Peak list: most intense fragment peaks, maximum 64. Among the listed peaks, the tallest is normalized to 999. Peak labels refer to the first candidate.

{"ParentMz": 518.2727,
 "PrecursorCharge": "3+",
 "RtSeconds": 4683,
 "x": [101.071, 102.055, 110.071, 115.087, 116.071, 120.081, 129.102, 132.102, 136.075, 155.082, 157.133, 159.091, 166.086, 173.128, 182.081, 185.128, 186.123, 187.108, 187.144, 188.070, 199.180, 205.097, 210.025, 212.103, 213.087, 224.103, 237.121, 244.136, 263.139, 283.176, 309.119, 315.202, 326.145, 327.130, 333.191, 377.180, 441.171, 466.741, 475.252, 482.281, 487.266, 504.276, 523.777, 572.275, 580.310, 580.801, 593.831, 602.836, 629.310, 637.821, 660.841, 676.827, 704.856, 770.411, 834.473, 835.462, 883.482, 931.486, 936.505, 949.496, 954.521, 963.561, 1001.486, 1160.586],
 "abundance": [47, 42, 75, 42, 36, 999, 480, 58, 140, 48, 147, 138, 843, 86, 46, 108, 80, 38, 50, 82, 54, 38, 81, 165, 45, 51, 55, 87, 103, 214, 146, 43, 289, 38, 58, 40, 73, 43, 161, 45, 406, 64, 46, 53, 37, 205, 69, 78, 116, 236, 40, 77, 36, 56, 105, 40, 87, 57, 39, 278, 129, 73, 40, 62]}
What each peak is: {"immonium E": 102.06, "immonium F": 120.08, "immonium Y": 136.08, "y1": 166.09, "internal SV": 187.11, "internal PN": 212.10, "internal DP": 213.09, "internal YV": 263.14, "b3": 315.20, "internal PNN": 326.15, "internal DPN": 327.13, "internal DPNN": 441.17, "b8-NH3++": 466.74, "b8++": 475.25, "b9++": 523.78, "b10++": 580.80, "b11-NH3++": 629.31, "b11++": 637.82, "b7": 834.47, "b8-H2O": 931.49, "b8": 949.50, "b10": 1160.59}
Suggested sequence: KSVKEYVDPNNIF
Confidence in the match: near certain, 99%
Not ruled out: none
Mods: none | Monoisotopic mass: 1551.7933 Da | Matched intensity: 53% | Backbone bonds with an ion: 7 of 12 | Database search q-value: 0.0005 | Precursor neutral mass: 1551.796 Da

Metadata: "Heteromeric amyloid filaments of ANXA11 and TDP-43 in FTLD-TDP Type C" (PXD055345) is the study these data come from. Material from Homo sapiens was analysed. The sample: material: prefrontal cortex, sarkosyl-insoluble filament extract; clinical group: FTLD-TDP type C; extract: sarkosyl-insoluble, chymotrypsin digest; fraction: 1. Proteolysis was carried out with chymotrypsin. Instrument and fragmentation method: Q Exactive Plus, HCD.